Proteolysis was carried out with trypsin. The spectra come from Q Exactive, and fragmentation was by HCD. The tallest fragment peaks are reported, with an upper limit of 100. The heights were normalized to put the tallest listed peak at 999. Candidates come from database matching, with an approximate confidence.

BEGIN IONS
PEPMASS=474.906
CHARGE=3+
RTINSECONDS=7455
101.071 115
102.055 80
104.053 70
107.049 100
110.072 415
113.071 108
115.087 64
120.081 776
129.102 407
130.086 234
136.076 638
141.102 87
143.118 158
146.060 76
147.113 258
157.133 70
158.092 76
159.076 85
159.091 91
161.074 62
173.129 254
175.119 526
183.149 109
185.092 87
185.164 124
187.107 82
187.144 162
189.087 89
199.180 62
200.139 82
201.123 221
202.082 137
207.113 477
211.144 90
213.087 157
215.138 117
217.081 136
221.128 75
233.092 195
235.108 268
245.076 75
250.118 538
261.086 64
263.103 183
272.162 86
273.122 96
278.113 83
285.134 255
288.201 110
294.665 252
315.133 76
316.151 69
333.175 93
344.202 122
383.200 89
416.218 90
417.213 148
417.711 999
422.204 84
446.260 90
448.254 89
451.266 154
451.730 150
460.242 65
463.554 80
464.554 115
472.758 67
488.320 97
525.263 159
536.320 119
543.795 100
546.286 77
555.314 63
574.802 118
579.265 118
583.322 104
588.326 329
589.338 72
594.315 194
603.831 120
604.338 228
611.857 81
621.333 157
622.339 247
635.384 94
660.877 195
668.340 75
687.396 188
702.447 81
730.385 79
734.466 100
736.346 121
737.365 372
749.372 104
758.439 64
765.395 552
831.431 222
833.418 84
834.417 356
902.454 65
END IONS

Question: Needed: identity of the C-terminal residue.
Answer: It is lysine (K).

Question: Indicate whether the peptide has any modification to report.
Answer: None.

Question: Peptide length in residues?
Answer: 12 residues.

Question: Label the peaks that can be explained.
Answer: y1 +K = 147.113, y3 +AD = 333.175, y4 +L = 446.260, y5 +H = 583.322, y6 +F = 730.385, y7 +T = 831.431, y7²⁺ = 416.218, y8²⁺ +I = 472.758, b2 +NY = 278.113, y1-H2O = 129.102, y1-NH3 = 130.086, y3-NH3 = 316.151, b2-NH3 = 261.086, a2 = 250.118, immonium H = 110.072, immonium F = 120.081, immonium Y = 136.076

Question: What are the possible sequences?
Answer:
- NYSNITFHLADK | very high

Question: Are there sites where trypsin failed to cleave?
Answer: Missed sites: 0.

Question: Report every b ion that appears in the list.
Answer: b2.

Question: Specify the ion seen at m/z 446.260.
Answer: The peak at m/z 446.260 is the ion y4, which here means the last 4 residues (LADK), charge 1+.